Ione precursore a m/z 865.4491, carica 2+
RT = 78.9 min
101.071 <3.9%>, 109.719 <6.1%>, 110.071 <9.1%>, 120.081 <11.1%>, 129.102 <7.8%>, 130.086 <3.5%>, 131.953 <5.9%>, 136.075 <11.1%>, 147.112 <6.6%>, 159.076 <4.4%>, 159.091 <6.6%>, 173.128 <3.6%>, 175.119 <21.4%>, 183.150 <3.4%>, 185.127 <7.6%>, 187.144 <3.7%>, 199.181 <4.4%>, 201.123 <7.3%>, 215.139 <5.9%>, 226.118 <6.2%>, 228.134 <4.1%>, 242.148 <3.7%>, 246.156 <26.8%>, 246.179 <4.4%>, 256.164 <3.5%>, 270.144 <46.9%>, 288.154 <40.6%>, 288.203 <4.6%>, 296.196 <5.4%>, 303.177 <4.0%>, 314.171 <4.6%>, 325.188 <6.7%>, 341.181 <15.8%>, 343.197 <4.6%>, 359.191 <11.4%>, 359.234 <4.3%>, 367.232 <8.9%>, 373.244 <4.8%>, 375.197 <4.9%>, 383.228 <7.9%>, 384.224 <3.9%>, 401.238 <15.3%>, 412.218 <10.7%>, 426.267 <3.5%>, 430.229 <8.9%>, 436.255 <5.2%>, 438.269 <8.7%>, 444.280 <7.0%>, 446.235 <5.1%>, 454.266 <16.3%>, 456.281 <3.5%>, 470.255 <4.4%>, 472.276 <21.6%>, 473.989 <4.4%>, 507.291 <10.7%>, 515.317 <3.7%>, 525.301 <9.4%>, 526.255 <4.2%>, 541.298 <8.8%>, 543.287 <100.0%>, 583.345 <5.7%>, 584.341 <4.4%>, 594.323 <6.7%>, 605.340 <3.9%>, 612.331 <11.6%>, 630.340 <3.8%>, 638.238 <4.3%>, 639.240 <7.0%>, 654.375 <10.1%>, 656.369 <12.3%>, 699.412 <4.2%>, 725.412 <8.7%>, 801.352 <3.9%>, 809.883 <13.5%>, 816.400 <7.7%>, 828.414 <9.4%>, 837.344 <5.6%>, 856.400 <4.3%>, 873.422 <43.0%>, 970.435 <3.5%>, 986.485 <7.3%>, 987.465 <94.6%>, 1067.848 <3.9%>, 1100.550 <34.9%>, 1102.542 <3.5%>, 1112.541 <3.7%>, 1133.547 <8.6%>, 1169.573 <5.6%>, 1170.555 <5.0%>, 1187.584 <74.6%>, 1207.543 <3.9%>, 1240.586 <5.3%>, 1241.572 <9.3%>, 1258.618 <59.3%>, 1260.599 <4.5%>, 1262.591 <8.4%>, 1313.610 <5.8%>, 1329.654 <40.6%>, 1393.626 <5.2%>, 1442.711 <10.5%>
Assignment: SSILAASINGC(+57.02)IPAEAR, very high, 99%
Modified residues: carbamidomethylation on C11
Theoretical neutral mass: 1728.8829 Da
Mass error: +0.4 ppm
Explained intensity: 66%
Bonds covered: 14 of 16
Protein: glycine--tRNA ligase (AXG93_4804s1110, A0A176VQ75)
Taxon: Marchantia polymorpha
Residues whose order the peaks leave open: S1-I3
Peaks accounted for:
* 159.076 = AS internal
* 173.128 = SI-CO internal
* 175.119 = y1
* 185.127 = LA internal
* 201.123 = SI internal
* 228.134 = IN internal
* 246.156 = y2
* 256.164 = LAA internal
* 270.144 = b3-H2O
* 288.154 = b3
* 343.197 = LAAS internal
* 373.244 = a4
* 375.197 = y3
* 383.228 = b4-H2O
* 401.238 = b4
* 444.280 = a5
* 446.235 = y4
* 454.266 = b5-H2O
* 472.276 = b5
* 525.301 = b6-H2O
* 526.255 = y5-NH3
* 543.287 = y5
* 612.331 = b7-H2O
* 630.340 = b7
* 656.369 = y6
* 725.412 = b8-H2O
* 816.400 = y7
* 856.400 = y8-NH3
* 873.422 = y8
* 970.435 = y9-NH3
* 987.465 = y9
* 1100.550 = y10
* 1169.573 = y11-H2O
* 1170.555 = y11-NH3
* 1187.584 = y11
* 1258.618 = y12
* 1329.654 = y13

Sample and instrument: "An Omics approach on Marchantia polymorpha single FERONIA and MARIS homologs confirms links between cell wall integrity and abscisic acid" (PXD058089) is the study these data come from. The sample was obtained from Marchantia polymorpha. Recorded for this sample: run type: fraction series; material: thallus with rhizoids; pooled conditions: Tak-1, Tak-2, Mpfer-1, Mpmri-1; extract: strong cation exchange fractionation; fraction: SCX fraction 6. Cleaved with trypsin. Measured on Q Exactive Plus (HCD).